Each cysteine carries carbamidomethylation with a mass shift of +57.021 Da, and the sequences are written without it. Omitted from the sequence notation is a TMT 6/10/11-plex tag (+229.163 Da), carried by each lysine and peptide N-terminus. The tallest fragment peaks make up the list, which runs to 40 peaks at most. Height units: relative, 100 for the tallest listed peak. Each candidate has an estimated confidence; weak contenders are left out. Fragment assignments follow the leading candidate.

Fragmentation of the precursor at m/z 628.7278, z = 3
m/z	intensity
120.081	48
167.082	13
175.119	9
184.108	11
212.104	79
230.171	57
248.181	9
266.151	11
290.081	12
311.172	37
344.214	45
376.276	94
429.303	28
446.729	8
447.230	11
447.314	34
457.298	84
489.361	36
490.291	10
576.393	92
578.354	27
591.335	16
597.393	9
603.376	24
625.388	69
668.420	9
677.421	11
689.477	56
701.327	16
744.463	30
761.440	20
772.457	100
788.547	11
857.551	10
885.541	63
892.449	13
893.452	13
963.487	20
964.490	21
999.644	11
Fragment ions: 376.276 (y_1 +K), 489.361 (y_2 +L), 576.393 (y_3 +S), 689.477 (y_4 +L), 788.547 (y_5 +V), 999.644 (y_7 +PN), 344.214 (b_1 +N), 457.298 (b_2 +I), 625.388 (b_4 +PA), 772.457 (b_5 +F), 885.541 (b_6 +L), 429.303 (a_2), 597.393 (a_4), 744.463 (a_5), 857.551 (a_6), 184.108 (internal PN-CO), 212.104 (internal PN), 311.172 (internal PNV), 120.081 (immonium F), 230.171 (cleaved tag)
Hits:
* NIPAFLPNVLSLK | secure
Elemental formula: C84[13C]8H152N18[15N]2O21 | Mass error: -1.8 ppm | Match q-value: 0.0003 | Species: Homo sapiens

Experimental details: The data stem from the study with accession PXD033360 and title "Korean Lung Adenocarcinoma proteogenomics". Organism of origin: Homo sapiens. Sample details: material: lung tissue; clinical group: never-smoker lung adenocarcinoma without EGFR or ALK alteration; extract: tryptic peptides, high-pH reversed-phase fraction, global proteome; fraction: 8. Digestion of the proteins employed trypsin. Instrument: Q Exactive; fragmentation: HCD.